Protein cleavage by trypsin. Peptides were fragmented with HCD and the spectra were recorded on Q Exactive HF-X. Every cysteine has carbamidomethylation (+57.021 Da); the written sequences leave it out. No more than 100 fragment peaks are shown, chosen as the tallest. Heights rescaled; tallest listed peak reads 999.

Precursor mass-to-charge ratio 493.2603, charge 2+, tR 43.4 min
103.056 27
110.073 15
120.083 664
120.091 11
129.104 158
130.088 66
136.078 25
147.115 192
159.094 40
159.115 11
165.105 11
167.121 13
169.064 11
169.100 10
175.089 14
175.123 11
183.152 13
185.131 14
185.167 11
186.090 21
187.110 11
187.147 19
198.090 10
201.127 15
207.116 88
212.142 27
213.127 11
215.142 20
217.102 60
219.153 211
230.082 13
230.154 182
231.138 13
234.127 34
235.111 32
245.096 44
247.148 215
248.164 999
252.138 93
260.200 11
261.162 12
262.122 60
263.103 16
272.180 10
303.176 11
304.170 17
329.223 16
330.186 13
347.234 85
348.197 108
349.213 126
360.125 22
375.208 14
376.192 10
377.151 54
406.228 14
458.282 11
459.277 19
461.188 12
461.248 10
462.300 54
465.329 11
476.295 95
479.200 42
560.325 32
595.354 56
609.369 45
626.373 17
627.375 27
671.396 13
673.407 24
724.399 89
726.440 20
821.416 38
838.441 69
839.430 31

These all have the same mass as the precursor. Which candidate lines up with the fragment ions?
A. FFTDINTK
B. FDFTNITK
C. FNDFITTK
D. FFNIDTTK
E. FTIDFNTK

FNDFITTK, labeled C.

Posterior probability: 99%
Peak annotations: 147.115 is y1 | 248.164 is y2 | 349.213 is y3 | 462.300 is y4 | 609.369 is y5 | 724.399 is y6 | 838.441 is y7 | 262.122 is b2 | 377.151 is b3 | 129.104 is y1-H2O | 130.088 is y1-NH3 | 230.154 is y2-H2O | 231.138 is y2-NH3 | 821.416 is y7-NH3 | 245.096 is b2-NH3 | 360.125 is b3-NH3 | 234.127 is a2 | 187.147 is internal IT-CO | 215.142 is internal IT | 230.082 is internal ND | 261.162 is internal FI | 376.192 is internal DFI | 120.083 is Imm-F